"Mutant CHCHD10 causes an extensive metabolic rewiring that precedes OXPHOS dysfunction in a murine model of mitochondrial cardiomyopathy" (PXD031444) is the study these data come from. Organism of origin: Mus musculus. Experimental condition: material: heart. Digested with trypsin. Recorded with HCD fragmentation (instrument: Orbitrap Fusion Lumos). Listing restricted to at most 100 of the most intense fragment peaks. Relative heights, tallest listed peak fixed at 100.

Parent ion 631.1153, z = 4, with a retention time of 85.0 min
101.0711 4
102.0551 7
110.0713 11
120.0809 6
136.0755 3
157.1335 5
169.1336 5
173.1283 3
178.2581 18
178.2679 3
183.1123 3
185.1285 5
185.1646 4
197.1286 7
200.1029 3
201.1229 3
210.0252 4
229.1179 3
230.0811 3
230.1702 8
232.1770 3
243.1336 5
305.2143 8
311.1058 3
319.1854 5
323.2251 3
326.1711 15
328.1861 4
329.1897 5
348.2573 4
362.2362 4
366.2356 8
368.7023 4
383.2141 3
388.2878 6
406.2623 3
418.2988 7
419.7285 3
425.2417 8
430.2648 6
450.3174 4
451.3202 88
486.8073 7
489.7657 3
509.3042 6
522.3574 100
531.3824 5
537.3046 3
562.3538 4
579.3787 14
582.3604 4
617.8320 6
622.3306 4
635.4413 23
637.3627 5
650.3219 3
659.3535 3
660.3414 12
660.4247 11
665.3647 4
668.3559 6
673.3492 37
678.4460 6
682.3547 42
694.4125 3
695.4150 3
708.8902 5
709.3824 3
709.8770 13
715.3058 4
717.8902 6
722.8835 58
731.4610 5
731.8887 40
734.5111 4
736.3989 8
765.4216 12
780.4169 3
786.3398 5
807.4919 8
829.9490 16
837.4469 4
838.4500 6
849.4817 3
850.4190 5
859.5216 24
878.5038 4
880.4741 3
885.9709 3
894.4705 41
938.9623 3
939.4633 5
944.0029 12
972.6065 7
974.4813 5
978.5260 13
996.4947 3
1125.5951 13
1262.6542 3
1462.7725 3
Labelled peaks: y1 451.3202, y2 522.3574, y3 635.4413, y4 734.5111, b1 406.2623, b2 537.3046, b3 665.3647, b4 736.3989, b5 849.4817, b6 978.5260, b7 1125.5951, b8 1262.6542, b9++ 682.3547, b10 1462.7725, b10++ 731.8887, b11++ 780.4169, b12++ 829.9490, b13++ 894.4705, b14++ 944.0029, b9-H2O++ 673.3492, b10-H2O++ 722.8835, a2 509.3042, a3 637.3627, int(AL-CO) 157.1335, int(VP-CO) 169.1336, int(TV-CO) 173.1283, int(TV-H2O) 183.1123, int(AL) 185.1285, int(VP) 197.1286, int(QA) 200.1029, int(TV) 201.1229, int(VE) 229.1179, int(LE) 243.1336, int(PVE) 326.1711, int(VEV) 328.1861, int(VPVE) 425.2417, imm Q 101.0711, imm E 102.0551, imm H 110.0713, imm F 120.0809, whole tag 305.2143
Interpretation: [+304.2071]-TMQALEFHTVPVEVLAK[+304.2071]
Conf.: 99%
Molecular formula: C103[13C]14H191N23[15N]4O31S; Calculated monoisotopic mass: 2520.4271 Da; Share of listed intensity explained: 65%; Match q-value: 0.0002; Protein: Galectin-3-binding protein (Lgals3bp, Q07797); Position in protein: 377-393; Residues whose order the peaks leave open: none